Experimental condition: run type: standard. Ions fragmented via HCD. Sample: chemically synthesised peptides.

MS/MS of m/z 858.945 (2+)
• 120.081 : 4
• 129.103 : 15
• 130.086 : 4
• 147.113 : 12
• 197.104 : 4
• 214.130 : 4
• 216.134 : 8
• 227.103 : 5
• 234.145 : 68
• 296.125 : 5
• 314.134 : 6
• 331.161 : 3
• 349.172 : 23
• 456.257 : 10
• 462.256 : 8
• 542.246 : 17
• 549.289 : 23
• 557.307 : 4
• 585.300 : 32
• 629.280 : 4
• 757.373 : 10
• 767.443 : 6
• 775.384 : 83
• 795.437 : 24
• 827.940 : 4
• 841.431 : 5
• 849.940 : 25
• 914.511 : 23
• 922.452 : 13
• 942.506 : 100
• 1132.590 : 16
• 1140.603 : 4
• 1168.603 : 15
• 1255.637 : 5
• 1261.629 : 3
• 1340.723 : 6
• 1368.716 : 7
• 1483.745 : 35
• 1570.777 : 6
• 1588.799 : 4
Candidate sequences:
1) GRLEEPLFPESLDSK, near certain, 99%
Chemical formula: C76H121N19O26
Backbone bonds with an ion: 10 of 14
Precursor neutral mass: 1715.875 Da
Order not shown by the fragments: G1-R2, L3-E4, P6-L7, P9-E10
Ions assigned: y1 +K = 147.11; y2 +S = 234.15; y3 +D = 349.17; y4 +L = 462.26; y5 +S = 549.29; y7 +PE = 775.38; y8 +F = 922.45; y10 +PL = 1132.59; y11 +E = 1261.63; b2 +GR = 214.13; b4 +LE = 456.26; b5 +E = 585.30; b7 +PL = 795.44; b8 +F = 942.51; b10 +PE = 1168.60; b11 +S = 1255.64; b12 +L = 1368.72; b13 +D = 1483.75; b14 +S = 1570.78; y1-H2O = 129.10; y1-NH3 = 130.09; y2-H2O = 216.13; y3-H2O = 331.16; y7-H2O = 757.37; b2-NH3 = 197.10; a5 = 557.31; a7 = 767.44; a8 = 914.51; a10 = 1140.60; a12 = 1340.72; precursor-H2O^2+ = 849.94; int. EP = 227.10; int. PES-H2O = 296.13; int. PES = 314.13; int. PESLD = 542.25; int. PESLDS = 629.28; imm(F) = 120.08